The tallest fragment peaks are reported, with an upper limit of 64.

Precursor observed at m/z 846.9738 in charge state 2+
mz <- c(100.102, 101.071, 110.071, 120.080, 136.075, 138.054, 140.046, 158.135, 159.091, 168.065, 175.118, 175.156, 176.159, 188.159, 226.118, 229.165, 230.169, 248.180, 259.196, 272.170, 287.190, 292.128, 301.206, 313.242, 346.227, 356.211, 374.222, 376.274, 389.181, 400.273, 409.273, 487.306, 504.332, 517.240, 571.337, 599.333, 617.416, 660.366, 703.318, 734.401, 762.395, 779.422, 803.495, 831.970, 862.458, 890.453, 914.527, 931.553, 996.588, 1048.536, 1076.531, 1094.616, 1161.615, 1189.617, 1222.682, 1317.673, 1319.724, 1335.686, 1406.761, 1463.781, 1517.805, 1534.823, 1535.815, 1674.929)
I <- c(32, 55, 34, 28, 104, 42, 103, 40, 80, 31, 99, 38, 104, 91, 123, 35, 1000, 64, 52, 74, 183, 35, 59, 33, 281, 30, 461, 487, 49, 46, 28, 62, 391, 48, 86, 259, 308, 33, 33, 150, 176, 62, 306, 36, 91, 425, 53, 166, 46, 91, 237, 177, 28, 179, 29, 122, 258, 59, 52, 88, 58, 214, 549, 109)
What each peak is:
  376.274 y1
  504.332 y2
  617.416 y3
  803.495 y4
  931.553 y5
  1094.616 y6
  1222.682 y7
  1319.724 y8
  660.366 y8 2+
  1406.761 y9
  287.190 b1
  374.222 b2
  599.333 b4
  762.395 b5
  890.453 b6
  1076.531 b7
  1189.617 b8
  1317.673 b9
  487.306 y2-NH3
  914.527 y5-NH3
  356.211 b2-H2O
  259.196 a1
  346.227 a2
  571.337 a4
  734.401 a5
  862.458 a6
  1048.536 a7
  1161.615 a8
  226.118 int. PQ
  292.128 int. QY
  389.181 int. PQY
  517.240 int. PQYQ
  703.318 int. PQYQW
  101.071 immonium Q
  136.075 immonium Y
  159.091 immonium W
  230.169 whole tag
Peptide call: (+229.16)-GSPQYQWLQK(+229.16)
Certainty: secure
PTMs: a TMT 6/10/11-plex tag on the N-terminus and a TMT 6/10/11-plex tag on K10; Formula: C73[13C]8H123N17[15N]2O20; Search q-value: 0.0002; From protein: Acid phosphatase (NEMVEDRAFT_v1g103923, A7S424); Location: 170-179; Protein's organism: Nematostella vectensis; Observed mass: 1691.933 Da; Residues whose order the peaks leave open: none

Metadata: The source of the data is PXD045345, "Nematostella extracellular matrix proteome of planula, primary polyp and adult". The sample is from Nematostella vectensis. The sample: material: decellularized mesoglea (extracellular matrix). Peptides were generated by digestion with trypsin. The instrument used was Q Exactive.